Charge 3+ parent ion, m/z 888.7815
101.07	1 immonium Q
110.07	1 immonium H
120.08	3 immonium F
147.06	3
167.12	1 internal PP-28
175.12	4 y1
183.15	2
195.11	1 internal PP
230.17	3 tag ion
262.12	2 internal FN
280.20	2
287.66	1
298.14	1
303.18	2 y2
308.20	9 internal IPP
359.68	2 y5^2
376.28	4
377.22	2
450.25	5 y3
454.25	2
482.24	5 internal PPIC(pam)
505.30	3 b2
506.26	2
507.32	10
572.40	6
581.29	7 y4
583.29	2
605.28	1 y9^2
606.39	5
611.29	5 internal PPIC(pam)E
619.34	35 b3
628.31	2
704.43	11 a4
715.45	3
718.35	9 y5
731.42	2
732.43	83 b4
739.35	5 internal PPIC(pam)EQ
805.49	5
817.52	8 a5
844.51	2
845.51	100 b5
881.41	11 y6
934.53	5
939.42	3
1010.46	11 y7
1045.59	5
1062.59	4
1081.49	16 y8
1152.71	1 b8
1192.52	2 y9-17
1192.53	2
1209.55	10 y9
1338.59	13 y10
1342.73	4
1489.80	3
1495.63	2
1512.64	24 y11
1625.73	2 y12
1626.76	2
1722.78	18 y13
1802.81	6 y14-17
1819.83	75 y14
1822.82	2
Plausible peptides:
  (tmt)-QFNLIPPIC(pam)EQAEYHMFQR (confidence 0.99)
Modified residues: a TMT 6/10/11-plex tag on the N-terminus and propionamide on C9
Elemental formula: C118[13C]4H183N30[15N]O32S2
Precursor error: +1.3 ppm
Bonds covered: 17 of 18
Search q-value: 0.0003
Taxon: Mus musculus
Measured neutral mass: 2663.323 Da
Order not fixed by the main ion series: Q1-F2

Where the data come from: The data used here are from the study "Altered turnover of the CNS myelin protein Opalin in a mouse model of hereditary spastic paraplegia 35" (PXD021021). The sample derives from Mus musculus. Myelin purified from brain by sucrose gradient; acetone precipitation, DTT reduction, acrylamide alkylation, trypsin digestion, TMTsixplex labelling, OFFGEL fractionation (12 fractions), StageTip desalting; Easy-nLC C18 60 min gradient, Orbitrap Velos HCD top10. Recorded for this sample: material: brain myelin; mixed conditions: wild type and FA2H knockout at 6, 13 and 17 months. Protease used: trypsin. Acquisition instrument: LTQ Orbitrap Velos. Fragment peaks have been charge-reduced to 1+ wherever their charge could be determined.